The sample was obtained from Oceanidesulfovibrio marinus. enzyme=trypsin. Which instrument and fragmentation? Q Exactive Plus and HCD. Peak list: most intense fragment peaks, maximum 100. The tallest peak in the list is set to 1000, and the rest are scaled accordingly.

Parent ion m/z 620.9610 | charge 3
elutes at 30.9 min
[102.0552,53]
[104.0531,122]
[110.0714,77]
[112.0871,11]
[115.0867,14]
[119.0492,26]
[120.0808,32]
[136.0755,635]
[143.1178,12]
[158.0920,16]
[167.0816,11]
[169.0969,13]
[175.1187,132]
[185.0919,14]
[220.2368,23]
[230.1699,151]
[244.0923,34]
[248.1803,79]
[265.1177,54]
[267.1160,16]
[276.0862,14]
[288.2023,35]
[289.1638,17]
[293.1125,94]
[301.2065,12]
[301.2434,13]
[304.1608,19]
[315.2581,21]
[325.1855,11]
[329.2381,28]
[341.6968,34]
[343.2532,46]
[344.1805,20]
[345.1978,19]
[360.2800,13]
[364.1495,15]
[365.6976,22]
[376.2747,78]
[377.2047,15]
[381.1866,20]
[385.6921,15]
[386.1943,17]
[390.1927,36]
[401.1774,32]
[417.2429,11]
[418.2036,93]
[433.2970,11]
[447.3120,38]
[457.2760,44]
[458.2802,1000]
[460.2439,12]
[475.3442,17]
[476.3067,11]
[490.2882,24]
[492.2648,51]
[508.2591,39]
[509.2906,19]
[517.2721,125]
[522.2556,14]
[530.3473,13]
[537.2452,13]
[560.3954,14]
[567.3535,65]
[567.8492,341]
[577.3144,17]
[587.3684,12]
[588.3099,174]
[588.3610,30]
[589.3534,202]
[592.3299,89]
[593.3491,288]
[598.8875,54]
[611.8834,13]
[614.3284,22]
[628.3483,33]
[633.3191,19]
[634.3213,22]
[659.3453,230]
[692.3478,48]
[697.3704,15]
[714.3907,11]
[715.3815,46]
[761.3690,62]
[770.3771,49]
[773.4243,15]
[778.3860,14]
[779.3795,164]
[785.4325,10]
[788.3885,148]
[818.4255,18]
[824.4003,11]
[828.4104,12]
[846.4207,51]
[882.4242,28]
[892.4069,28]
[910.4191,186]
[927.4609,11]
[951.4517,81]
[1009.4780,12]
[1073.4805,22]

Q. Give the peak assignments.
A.
* 175.1187 = y1
* 304.1608 = y2
* 418.2036 = y3
* 517.2721 = y4
* 588.3099 = y5
* 659.3453 = y6
* 788.3885 = y7
* 951.4517 = y8
* 377.2047 = b1
* 490.2882 = b2
* 692.3478 = b4
* 779.3795 = b5
* 910.4191 = b6
* 1073.4805 = b7
* 158.0920 = y1-NH3
* 401.1774 = y3-NH3
* 770.3771 = y7-H2O
* 385.6921 = y7-H2O++
* 628.3483 = b4-CH4SO
* 715.3815 = b5-CH4SO
* 761.3690 = b5-H2O
* 846.4207 = b6-CH4SO
* 892.4069 = b6-H2O
* 1009.4780 = b7-CH4SO
* 882.4242 = a6
* 364.1495 = int(YEA)
* 102.0552 = immonium E
* 104.0531 = immonium M
* 112.0871 = immonium R-NH3
* 136.0755 = immonium Y
* 230.1699 = cleaved tag

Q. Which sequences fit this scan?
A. (tmt)-M(ox)LSDSMYEAAVNER
P(correct): 0.99
Also possible: none in contention

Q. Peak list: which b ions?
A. b1, b2, b4, b5, b6 and b7.